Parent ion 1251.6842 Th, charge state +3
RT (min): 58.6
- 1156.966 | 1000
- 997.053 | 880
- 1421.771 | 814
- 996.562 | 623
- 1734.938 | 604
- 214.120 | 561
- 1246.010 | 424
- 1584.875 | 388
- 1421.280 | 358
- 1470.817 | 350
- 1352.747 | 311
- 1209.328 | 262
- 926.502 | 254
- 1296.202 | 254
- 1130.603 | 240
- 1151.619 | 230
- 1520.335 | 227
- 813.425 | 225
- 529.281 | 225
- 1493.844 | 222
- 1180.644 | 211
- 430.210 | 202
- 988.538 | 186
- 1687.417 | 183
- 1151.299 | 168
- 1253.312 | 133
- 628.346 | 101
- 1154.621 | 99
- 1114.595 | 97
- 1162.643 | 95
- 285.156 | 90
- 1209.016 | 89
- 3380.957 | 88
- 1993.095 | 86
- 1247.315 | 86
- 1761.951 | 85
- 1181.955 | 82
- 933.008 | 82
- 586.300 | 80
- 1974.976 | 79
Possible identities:
* GGVAPGFQVVHLNAVTVDNRLDNLQLVPWGWRPK (confidence 90%)
Modifications: none
Precursor error: +6.5 ppm
Share of listed intensity explained: 61%
Cleavages seen: 11 of 33
Protein: Zinc finger MYND domain-containing protein 19 (ZMYND19, Q96E35)
Position in protein: 78-111
Neutral mass: 3752.031 Da
Order taken from the database: G1-V3, P5-F7, N13-D18, N19-D22, N23-V27, P28-K34
Peak assignments:
214.12  b3
285.16  b4
430.21  PGFQ internal
529.28  PGFQV internal
586.30  b7
628.35  PGFQVV internal
813.43  b9
926.50  y7
996.56  y16²⁺
1130.60  b22²⁺
1162.64  b12
1180.64  y31³⁺
1246.01  parent-NH3³⁺
1296.20  y22²⁺
1352.75  y23²⁺
1421.28  y24²⁺
1421.77  y24²⁺ 13C
1470.82  y25²⁺
1493.84  y12
1520.34  y26²⁺
1734.94  y30²⁺
1761.95  b18

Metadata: The sample comes from Homo sapiens. The protease used was trypsin. MS/MS fragmentation: HCD.